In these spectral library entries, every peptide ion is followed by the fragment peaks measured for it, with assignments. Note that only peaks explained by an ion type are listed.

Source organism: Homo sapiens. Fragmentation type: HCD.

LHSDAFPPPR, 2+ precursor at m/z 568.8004
110.072 [45] immonium H
175.120 [7] y1
223.157 [22] a2
225.100 [13] internal HS
251.152 [100] b2
272.173 [6] y2
320.173 [6] b3-H2O
322.116 [5] internal HSD-H2O
338.184 [7] b3
340.128 [9] internal HSD
352.200 [7] y3-NH3
369.227 [8] y3
449.254 [17] y4-NH3
466.281 [67] y4
503.252 [9] y9-H2O^2+
512.258 [6] y9^2+
613.350 [17] y5
653.304 [5] b6-H2O
684.388 [66] y6
799.415 [28] y7
868.439 [7] y8-H2O
886.448 [81] y8
P(correct): 99%

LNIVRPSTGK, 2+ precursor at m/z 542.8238
129.102 [22] y1-H2O
130.086 [8] y1-NH3
147.112 [18] y1
200.138 [16] a2
204.133 [15] y2
211.107 [24] b2-NH3
228.133 [100] b2
305.179 [5] y3
341.217 [12] b3
369.259 [6] internal IVR
429.262 [7] y8^2+
486.283 [19] y9^2+
486.784 [20] y9^2+ 13C
489.263 [18] y5
596.385 [13] b5
645.364 [28] y6
726.424 [6] y7-H2O
727.402 [12] y7-NH3
744.432 [72] y7
857.518 [57] y8
881.512 [5] b8
938.532 [13] b9
P(correct): 99%

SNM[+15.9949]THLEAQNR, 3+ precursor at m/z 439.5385
110.071 [27] immonium H
175.119 [23] y1
185.055 [22] b2-NH3
202.082 [19] b2
221.103 [12] internal TH-H2O
223.155 [10] internal HL-CO
239.113 [17] internal TH
251.150 [9] internal HL
272.135 [11] y2-NH3
289.162 [21] y2
400.194 [15] y3-NH3
417.220 [24] y3
434.224 [47] y7^2+
471.230 [14] y4-NH3
475.743 [12] y8-H2O^2+
484.748 [16] y8^2+
488.257 [70] y4
526.267 [13] y9-CH4SO^2+
558.267 [10] y9^2+
599.288 [15] y5-H2O
606.774 [9] y10-NH3^2+
617.299 [90] y5
730.383 [100] y6
867.443 [20] y7
968.491 [11] y8
P(correct): 99%

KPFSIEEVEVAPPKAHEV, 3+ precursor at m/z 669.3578
183.112 [5] internal SI-H2O
201.122 [6] internal SI
226.154 [11] b2
229.117 [19] y2-H2O
323.207 [11] internal PPK
332.159 [5] internal PFS
373.222 [6] b3
384.186 [15] y3
389.215 [28] y7^2+
394.243 [7] internal APPK
434.249 [5] internal PKAH
455.223 [9] y4
531.302 [13] internal PPKAH
563.292 [7] internal PKAHE
573.338 [7] b5
583.319 [6] y5
660.344 [11] internal PPKAHE
680.370 [35] y6
702.380 [12] b6
703.326 [6] internal PFSIEE
759.411 [5] y7-H2O
777.422 [100] y7
813.409 [5] b7-H2O
831.421 [40] b7
848.459 [19] y8
912.478 [4] b8-H2O
930.489 [29] b8
947.529 [6] y9
1041.520 [7] b9-H2O
1059.532 [50] b9
1076.569 [5] y10
1158.600 [7] b10
1229.637 [6] b11
P(correct): 99%

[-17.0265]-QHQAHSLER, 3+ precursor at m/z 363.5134
110.071 [39] immonium H
173.129 [12] internal SL-CO
175.119 [37] y1
181.109 [9] internal AH-CO
201.124 [8] internal SL
209.104 [8] internal AH
221.104 [76] a2
249.099 [58] b2
266.125 [12] internal HQ
287.135 [10] y2-NH3
293.130 [10] b5^2+
304.162 [22] y2
312.168 [15] y5-H2O^2+
321.172 [15] y5^2+
347.686 [8] y6-H2O^2+
357.510 [13] precursor-H2O^3+
377.157 [39] b3
411.715 [13] y7-H2O^2+
412.206 [13] y7-NH3^2+
417.246 [30] y3
448.193 [11] b4
486.268 [10] y4-H2O
504.278 [100] y4
641.337 [15] y5
P(correct): 99%

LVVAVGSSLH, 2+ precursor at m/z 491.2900
110.072 [21] immonium H
156.077 [43] y1
185.165 [100] a2
213.160 [79] b2
312.228 [17] b3
383.265 [20] b4
500.246 [45] y5
599.315 [54] y6
670.354 [53] y7
769.423 [57] y8
P(correct): 99%